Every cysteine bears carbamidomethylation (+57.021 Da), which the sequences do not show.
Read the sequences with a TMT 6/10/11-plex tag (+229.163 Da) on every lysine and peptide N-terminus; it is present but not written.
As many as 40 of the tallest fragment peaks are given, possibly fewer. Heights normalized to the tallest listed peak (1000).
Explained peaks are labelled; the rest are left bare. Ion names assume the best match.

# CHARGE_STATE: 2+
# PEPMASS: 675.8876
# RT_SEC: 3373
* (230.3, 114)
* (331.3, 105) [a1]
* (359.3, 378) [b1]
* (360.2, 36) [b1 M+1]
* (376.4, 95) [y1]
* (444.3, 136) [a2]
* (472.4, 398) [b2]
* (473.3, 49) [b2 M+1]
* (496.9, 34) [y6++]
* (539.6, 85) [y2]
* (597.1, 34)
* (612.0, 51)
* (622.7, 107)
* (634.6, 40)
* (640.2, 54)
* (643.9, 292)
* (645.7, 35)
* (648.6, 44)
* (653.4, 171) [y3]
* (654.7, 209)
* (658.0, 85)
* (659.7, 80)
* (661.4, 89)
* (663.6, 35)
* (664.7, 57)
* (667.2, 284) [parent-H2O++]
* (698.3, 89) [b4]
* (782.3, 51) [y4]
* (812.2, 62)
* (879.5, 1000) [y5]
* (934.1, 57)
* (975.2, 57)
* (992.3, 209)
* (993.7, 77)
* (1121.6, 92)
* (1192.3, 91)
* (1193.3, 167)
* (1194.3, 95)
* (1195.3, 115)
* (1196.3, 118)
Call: ELPENYK (confidence 99%)
PTMs: only the fixed ones
Monoisotopic mass: 1349.7597 Da
Mass error: +0.7 ppm
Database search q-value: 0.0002
Source protein: Nucleoside diphosphate-linked moiety X motif 6 (NUDT6, P53370)
Order not fixed by the main ion series: none

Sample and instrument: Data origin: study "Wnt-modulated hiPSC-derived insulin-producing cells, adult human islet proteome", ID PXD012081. Sample source (organism): Homo sapiens. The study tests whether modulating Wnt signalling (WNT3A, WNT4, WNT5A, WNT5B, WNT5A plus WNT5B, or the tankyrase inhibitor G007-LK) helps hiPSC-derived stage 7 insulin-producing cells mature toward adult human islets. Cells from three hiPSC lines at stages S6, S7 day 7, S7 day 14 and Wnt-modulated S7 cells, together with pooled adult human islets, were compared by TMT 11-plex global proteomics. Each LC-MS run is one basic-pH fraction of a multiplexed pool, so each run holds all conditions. Proteolysis: trypsin. Fragmentation by CID; spectra measured on Orbitrap Fusion. Fragment m/z values are accurate only to about 0.5.